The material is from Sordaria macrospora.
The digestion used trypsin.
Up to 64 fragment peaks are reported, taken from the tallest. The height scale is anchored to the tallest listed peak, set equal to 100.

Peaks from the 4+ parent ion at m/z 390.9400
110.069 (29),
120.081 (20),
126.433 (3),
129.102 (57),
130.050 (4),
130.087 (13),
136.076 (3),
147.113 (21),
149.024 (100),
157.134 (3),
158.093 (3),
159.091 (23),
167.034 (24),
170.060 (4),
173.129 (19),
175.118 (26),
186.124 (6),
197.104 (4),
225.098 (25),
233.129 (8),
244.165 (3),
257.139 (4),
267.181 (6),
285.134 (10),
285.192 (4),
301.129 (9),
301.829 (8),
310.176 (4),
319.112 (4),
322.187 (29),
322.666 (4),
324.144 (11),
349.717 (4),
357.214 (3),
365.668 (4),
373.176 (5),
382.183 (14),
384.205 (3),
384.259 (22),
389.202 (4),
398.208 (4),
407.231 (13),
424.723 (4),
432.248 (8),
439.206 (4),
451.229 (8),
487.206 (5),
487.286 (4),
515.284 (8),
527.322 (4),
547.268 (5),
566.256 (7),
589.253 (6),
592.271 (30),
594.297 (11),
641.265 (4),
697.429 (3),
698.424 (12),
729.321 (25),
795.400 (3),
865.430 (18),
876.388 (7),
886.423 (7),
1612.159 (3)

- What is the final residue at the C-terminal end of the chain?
  Arginine, i.e. R.

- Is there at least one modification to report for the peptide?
  No.

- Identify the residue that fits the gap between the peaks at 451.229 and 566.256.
  The gap comes to 115.027. The residue that fits is aspartate (D), residue mass 115.027.

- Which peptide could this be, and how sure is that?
  SHTLRAEAEDEFR, 99%

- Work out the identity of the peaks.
  120.081  imm. F
158.093  y1-NH3
175.118  y1
197.104  a2
225.098  b2
322.187  y2
389.202  b7-H2O++
398.208  b7++
424.723  b8-H2O++
451.229  y3
566.256  y4
Apparently also in the isolation window: GKVVVTVFHSNSER (4+, m/z 390.46): b2 186.124, b3 285.192, b4 384.259, y5 592.271, y6 729.321